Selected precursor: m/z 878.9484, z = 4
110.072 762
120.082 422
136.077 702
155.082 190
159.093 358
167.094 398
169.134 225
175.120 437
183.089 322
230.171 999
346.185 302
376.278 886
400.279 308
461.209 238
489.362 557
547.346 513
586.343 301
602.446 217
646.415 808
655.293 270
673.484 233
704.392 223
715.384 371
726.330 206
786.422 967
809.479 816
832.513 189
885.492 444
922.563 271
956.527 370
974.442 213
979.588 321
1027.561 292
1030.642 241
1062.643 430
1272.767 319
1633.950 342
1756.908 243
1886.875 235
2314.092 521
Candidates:
1) [TMT6plex]-GLADEAVAAGVAC[Carbamidomethyl]DTAYVVNDHPYEAIIK[TMT6plex] and a sodium ion in place of a proton (+21.982 Da), position not fixed by the fragments, probable
Source protein: Universal stress protein (H16_A2649, Q0K8E2)
Fragment assignments: immonium H = 110.07; immonium Y = 136.08; whole tag = 230.17; y1 = 376.28; b2 = 400.28; y2 = 489.36; b4 = 586.34; y3 = 602.45; y4 = 673.48; b5 = 715.38; b6 = 786.42; b7 = 885.49; b8 = 956.53; b9 = 1027.56; y7 = 1062.64; p^2 = 1756.91; b17 = 1886.88; b21 = 2314.09

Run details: The biological material was derived from Cupriavidus necator H16. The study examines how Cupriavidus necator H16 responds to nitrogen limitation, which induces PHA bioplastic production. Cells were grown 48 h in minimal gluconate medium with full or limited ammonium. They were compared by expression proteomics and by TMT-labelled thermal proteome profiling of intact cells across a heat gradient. Sample conditions: strain: H16; material: cells. Digested with trypsin. The instrument in this experiment was Q Exactive. The software merged each recognised isotope cluster into one peak at charge 1.